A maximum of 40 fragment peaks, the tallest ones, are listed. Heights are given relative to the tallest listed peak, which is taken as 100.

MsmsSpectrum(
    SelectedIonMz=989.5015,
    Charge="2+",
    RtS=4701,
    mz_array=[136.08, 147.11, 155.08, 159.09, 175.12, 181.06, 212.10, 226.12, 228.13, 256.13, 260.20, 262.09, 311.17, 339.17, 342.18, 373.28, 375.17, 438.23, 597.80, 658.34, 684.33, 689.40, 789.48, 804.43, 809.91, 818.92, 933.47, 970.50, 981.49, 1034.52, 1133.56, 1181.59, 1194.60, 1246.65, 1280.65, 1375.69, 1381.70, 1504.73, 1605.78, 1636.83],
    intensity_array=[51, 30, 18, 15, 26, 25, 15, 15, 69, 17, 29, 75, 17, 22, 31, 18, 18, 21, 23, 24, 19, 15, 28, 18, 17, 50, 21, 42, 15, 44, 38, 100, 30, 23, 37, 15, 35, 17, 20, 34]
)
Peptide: LNNPGTTVFTEDCNVLLK (prob. 99%)
Calculated monoisotopic mass: 1976.9877 Da
Share of listed intensity explained: 51%
Bonds covered: 12 of 17
Protein match: DNA (cytosine-5)-methyltransferase 1 (Dnmt1, P13864)
Residues: 1182-1199
Organism: Mus musculus
Precursor neutral mass: 1976.988 Da
Order taken from the database: L1-N2, P4-T6, C13-V15
Identified fragments: 147.11 y1; 155.08 internal-PG; 212.10 internal-NP; 228.13 b2; 256.13 internal-PGT; 260.20 y2; 342.18 b3; 373.28 y3; 689.40 y6; 804.43 y7; 809.91 y15-H2O(2+); 818.92 y15(2+); 933.47 y8; 1034.52 y9; 1181.59 y10; 1280.65 y11; 1381.70 y12; 1636.83 y15
Further peaks fit a co-eluting peptide: NM[Oxidation]LTEELYGNTFQLYK, 2+, precursor 990.48. Ions: 262.09 b2; 375.17 b3; 970.50 y8; 1133.56 y9; 1246.65 y10; 1375.69 y11; 1504.73 y12; 1605.78 y13

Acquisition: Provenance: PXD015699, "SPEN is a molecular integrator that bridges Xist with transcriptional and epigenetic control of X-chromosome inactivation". Sample source (organism): Mus musculus. Recorded for this sample: material: nuclear extract; extract: GFP-trap immunoprecipitate. The proteins were cleaved with trypsin. Tandem mass spectra were obtained on Q Exactive HF-X by means of HCD fragmentation.